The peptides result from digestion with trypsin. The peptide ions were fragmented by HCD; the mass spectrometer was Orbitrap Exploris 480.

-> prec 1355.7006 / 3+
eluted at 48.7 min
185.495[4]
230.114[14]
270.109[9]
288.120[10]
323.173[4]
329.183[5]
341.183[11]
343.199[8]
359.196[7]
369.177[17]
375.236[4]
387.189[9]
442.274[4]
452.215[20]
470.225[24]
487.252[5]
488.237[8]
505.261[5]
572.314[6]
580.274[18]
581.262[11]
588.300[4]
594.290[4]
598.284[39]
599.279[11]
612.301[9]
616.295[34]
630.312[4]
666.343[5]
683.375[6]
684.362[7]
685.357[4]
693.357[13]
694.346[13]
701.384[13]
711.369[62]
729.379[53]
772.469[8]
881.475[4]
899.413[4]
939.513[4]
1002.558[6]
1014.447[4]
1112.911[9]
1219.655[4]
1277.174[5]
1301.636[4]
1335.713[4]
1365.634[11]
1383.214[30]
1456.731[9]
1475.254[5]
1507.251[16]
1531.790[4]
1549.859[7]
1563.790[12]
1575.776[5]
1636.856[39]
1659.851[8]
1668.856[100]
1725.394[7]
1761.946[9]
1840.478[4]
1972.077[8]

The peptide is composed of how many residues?
Number of residues: 37.

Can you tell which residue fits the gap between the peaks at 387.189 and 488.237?
The spacing comes out at 101.048. That corresponds to threonine (T), residue mass 101.048.

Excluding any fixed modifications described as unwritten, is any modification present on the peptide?
Yes, list oxidation on M12.

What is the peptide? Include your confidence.
EGTVTQIPILTM[Oxidation]PDDDITHPIPDLTGYITEGQIVLSR 0.99

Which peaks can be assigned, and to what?
y30^2 = 1668.86 | b7-H2O = 711.37 | b7 = 729.38 | y30-CH4SO^2 = 1636.86 | b6-H2O = 598.28 | b6 = 616.30 | y25^2 = 1383.21 | b5-H2O = 470.23 | b4-H2O = 369.18 | y27^2 = 1507.25 | int(TQ) = 230.11 | a7 = 701.38 | y28^2 = 1563.79 | b3 = 288.12 | y16 = 1761.95 | b3-H2O = 270.11 | y26^2 = 1456.73 | b4 = 387.19 | y30-H2O^2 = 1659.85 | y7 = 772.47 | b5 = 488.24 | int(TQI) = 343.20 | y18 = 1972.08 | y14 = 1549.86 | a4 = 359.20 | y31^2 = 1725.39 | y9 = 1002.56 | int(PILTM[Oxidation]) = 572.31 | y27-CH4SO^2 = 1475.25 | int(VTQ) = 329.18 | y23^2 = 1277.17 | y22^2 = 1219.66 | y3 = 375.24 | y28-CH4SO^2 = 1531.79 | b9 = 939.51 | a6 = 588.30 | y16^2 = 881.48

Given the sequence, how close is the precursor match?
Expected m/z 1355.6961; deviation +3.3 ppm.

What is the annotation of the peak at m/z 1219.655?
m/z 1219.655, ion y22^2, the last 22 residues (DITHPIPDLTGYITEGQIVLSR), charge 2+.